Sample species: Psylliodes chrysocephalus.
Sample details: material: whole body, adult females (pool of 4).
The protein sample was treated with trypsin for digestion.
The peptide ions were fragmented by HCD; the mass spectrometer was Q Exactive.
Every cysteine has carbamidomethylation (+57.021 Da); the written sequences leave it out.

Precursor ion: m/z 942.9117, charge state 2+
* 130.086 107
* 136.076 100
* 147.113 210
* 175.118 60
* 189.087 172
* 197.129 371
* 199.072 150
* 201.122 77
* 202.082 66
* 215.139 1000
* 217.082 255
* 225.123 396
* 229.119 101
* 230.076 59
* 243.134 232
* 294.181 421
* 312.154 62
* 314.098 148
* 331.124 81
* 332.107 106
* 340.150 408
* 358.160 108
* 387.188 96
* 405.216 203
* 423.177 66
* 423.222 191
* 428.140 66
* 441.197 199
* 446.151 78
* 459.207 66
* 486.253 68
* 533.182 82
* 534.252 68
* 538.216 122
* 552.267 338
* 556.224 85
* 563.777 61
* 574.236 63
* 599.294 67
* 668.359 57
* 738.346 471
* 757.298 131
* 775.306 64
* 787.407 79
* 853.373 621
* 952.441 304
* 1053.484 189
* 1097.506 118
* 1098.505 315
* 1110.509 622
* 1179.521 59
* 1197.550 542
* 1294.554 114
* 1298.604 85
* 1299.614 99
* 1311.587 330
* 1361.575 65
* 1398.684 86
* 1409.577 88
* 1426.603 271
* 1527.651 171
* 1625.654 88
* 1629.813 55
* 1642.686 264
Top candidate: EIDTDNSGTVDWEEFK
ID confidence: 99%
Monoisotopic mass: 1883.8061 Da; Intensity explained: 82%; Backbone bonds with an ion: 14 of 15; Species: Psylliodes chrysocephalus; Measured neutral mass: 1883.809 Da; Residues whose order the peaks leave open: E1-I2
Annotation:
* 130.086 107 y1-NH3
* 136.076 100 unassigned
* 147.113 210 y1
* 175.118 60 unassigned
* 189.087 172 internal DT-CO
* 197.129 371 unassigned
* 199.072 150 internal DT-H2O
* 201.122 77 internal TV
* 202.082 66 internal NS
* 215.139 1000 a2
* 217.082 255 internal DT
* 225.123 396 b2-H2O
* 229.119 101 internal ID
* 230.076 59 internal DN
* 243.134 232 b2
* 294.181 421 y2
* 312.154 62 unassigned
* 314.098 148 internal DTD-H2O
* 331.124 81 internal TDN
* 332.107 106 internal DTD
* 340.150 408 b3-H2O
* 358.160 108 b3
* 387.188 96 unassigned
* 405.216 203 y3-H2O
* 423.177 66 unassigned
* 423.222 191 y3
* 428.140 66 unassigned
* 441.197 199 b4-H2O
* 446.151 78 internal DTDN
* 459.207 66 b4
* 486.253 68 unassigned
* 533.182 82 unassigned
* 534.252 68 y4-H2O
* 538.216 122 unassigned
* 552.267 338 y4
* 556.224 85 b5-H2O
* 563.777 61 unassigned
* 574.236 63 b5
* 599.294 67 unassigned
* 668.359 57 unassigned
* 738.346 471 y5
* 757.298 131 b7-H2O
* 775.306 64 b7
* 787.407 79 unassigned
* 853.373 621 y6
* 952.441 304 y7
* 1053.484 189 y8
* 1097.506 118 unassigned
* 1098.505 315 unassigned
* 1110.509 622 y9
* 1179.521 59 y10-H2O
* 1197.550 542 y10
* 1294.554 114 y11-NH3
* 1298.604 85 unassigned
* 1299.614 99 unassigned
* 1311.587 330 y11
* 1361.575 65 unassigned
* 1398.684 86 unassigned
* 1409.577 88 y12-NH3
* 1426.603 271 y12
* 1527.651 171 y13
* 1625.654 88 y14-NH3
* 1629.813 55 unassigned
* 1642.686 264 y14